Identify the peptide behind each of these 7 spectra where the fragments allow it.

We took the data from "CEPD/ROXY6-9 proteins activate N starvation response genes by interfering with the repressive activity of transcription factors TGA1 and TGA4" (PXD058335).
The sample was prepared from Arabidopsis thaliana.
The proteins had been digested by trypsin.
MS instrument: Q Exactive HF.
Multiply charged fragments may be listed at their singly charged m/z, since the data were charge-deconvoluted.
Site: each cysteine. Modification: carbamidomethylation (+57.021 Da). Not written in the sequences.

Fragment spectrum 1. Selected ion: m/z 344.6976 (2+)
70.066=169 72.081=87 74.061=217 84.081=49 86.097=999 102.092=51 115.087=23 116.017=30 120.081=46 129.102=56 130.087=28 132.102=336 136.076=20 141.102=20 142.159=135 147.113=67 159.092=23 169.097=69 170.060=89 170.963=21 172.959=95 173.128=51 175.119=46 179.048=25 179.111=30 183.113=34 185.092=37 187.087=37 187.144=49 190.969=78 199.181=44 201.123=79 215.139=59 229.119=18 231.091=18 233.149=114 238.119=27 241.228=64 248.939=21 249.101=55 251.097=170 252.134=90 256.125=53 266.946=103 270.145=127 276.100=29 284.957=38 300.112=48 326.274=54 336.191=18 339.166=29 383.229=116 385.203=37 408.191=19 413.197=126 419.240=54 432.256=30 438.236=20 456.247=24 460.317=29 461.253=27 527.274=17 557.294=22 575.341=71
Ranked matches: no peptide assigned

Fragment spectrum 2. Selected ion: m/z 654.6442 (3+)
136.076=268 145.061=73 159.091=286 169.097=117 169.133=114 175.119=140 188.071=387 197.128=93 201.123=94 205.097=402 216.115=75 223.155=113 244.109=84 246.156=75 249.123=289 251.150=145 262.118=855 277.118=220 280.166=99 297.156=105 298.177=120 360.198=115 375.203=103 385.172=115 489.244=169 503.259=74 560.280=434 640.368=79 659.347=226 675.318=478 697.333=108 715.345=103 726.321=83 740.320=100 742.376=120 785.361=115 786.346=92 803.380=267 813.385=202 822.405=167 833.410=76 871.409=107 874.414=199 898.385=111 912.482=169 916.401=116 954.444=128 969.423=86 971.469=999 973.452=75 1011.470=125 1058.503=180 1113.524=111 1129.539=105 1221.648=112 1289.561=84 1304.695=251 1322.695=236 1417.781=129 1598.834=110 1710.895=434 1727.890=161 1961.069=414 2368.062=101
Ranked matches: {"FEPVTVCASPAQWENAR": "99%"}
Modifications: only the fixed ones
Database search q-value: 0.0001
Annotated peaks: 175.119 = y1 | 246.156 = y2 | 360.198 = y3 | 489.244 = y4 | 675.318 = y5 | 803.380 = y6 | 874.414 = y7 | 971.469 = y8 | 1058.503 = y9 | 1129.539 = y10 | 1289.561 = y11 | 277.118 = b2 | 785.361 = y6-H2O | 786.346 = y6-NH3 | 954.444 = y8-NH3 | 973.452 = b9-H2O | 249.123 = a2 | 280.166 = internal PVT-H2O | 297.156 = internal PAQ | 298.177 = internal PVT | 726.321 = internal PAQWEN | 159.091 = imm(W)

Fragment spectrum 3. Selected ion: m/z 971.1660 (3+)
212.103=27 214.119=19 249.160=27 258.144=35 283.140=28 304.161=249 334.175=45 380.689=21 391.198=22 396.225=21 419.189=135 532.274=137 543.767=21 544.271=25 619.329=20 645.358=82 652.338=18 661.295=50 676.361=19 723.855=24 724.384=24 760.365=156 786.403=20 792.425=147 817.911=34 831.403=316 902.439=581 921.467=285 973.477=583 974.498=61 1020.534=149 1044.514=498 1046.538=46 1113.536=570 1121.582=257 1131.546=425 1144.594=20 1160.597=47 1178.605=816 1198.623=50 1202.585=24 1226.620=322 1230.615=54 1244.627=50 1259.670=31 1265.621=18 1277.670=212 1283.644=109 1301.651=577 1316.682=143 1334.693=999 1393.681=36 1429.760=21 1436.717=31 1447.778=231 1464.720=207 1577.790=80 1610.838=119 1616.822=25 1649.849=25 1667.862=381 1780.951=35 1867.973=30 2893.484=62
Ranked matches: {"KAM(ox)GDAAVAAAASIGYIGVGTVEFLLDER": "99%"}
Modifications: oxidation on M3
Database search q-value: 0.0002
Annotated peaks: 304.161 = y2 | 419.189 = y3 | 532.274 = y4 | 645.358 = y5 | 792.425 = y6 | 921.467 = y7 | 1020.534 = y8 | 1121.582 = y9 | 1178.605 = y10 | 1277.670 = y11 | 1334.693 = y12 | 1447.778 = y13 | 1610.838 = y14 | 1667.862 = y15 | 1780.951 = y16 | 1867.973 = y17 | 661.295 = b7 | 760.365 = b8 | 380.689 = b8(2+) | 831.403 = b9 | 902.439 = b10 | 973.477 = b11 | 1044.514 = b12 | 1131.546 = b13 | 1244.627 = b14 | 1301.651 = b15 | 1464.720 = b16 | 1577.790 = b17 | 817.911 = b18(2+) | 1160.597 = y10-H2O | 1259.670 = y11-H2O | 1316.682 = y12-H2O | 1429.760 = y13-H2O | 1649.849 = y15-H2O | 1113.536 = b13-H2O | 1226.620 = b14-H2O | 1283.644 = b15-H2O | 723.855 = b16-H2O(2+) | 1616.822 = b18-H2O | 1436.717 = a16 | 214.119 = internal AAA | 258.144 = internal SIG | 334.175 = internal IGY | 391.198 = internal GYIG

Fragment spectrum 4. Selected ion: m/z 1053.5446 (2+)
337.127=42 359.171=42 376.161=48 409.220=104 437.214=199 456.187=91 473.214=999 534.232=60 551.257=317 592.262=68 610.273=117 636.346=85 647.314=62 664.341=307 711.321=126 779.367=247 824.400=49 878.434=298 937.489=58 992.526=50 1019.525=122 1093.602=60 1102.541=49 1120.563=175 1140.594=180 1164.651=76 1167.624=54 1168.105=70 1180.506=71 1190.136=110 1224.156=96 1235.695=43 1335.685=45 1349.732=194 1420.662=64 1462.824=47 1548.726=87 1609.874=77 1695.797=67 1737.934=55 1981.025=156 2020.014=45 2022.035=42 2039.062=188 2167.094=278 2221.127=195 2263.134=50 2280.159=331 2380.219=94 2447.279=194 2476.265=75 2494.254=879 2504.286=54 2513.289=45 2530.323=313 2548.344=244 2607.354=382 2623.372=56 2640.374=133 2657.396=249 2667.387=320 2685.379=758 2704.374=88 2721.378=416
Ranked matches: no peptide assigned

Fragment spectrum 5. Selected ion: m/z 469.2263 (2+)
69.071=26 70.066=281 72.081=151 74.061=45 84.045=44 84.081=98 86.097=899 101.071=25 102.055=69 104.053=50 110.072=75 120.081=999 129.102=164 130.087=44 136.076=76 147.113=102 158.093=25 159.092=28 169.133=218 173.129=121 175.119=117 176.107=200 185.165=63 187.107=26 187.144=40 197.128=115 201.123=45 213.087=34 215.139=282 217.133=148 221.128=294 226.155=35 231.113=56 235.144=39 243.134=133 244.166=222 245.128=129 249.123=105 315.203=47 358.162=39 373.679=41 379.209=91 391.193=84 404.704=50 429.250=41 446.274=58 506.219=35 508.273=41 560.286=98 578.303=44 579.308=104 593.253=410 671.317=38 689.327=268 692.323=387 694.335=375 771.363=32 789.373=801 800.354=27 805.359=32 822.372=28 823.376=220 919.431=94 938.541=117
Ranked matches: {"FTEMNAPK": "95%"}
Modifications: none
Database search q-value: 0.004
Annotated peaks: 147.113 = y1 | 244.166 = y2 | 315.203 = y3 | 429.250 = y4 | 560.286 = y5 | 689.327 = y6 | 249.123 = b2 | 129.102 = y1-H2O | 130.087 = y1-NH3 | 226.155 = y2-H2O | 671.317 = y6-H2O | 231.113 = b2-H2O | 221.128 = a2 | 70.066 = imm(P) | 74.061 = imm(T) | 84.045 = imm(E-H2O) | 84.081 = imm(K-NH3) | 102.055 = imm(E) | 104.053 = imm(M) | 120.081 = imm(F)

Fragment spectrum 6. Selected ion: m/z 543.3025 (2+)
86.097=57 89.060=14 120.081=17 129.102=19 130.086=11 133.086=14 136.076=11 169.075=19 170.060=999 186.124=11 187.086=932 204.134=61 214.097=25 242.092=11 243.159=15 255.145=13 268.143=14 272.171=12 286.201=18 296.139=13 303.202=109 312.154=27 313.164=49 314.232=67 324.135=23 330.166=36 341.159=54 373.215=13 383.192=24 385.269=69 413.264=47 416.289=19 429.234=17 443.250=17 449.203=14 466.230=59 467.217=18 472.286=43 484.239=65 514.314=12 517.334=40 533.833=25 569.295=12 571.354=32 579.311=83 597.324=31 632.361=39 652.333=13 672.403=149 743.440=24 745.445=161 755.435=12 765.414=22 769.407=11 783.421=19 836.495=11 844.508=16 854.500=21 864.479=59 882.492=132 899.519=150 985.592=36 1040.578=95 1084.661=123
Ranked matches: unassigned

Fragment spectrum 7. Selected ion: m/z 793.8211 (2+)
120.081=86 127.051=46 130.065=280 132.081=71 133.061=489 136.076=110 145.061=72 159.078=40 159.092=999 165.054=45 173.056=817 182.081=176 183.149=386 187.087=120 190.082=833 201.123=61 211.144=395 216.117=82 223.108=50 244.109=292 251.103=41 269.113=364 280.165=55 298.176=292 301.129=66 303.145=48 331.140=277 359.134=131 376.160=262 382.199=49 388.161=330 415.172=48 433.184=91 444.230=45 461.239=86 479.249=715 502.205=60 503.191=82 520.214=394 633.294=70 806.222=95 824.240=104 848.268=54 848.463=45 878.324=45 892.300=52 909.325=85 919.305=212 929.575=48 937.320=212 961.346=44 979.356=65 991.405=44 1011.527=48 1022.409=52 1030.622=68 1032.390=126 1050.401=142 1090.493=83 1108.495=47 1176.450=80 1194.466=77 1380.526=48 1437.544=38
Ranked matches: no confident match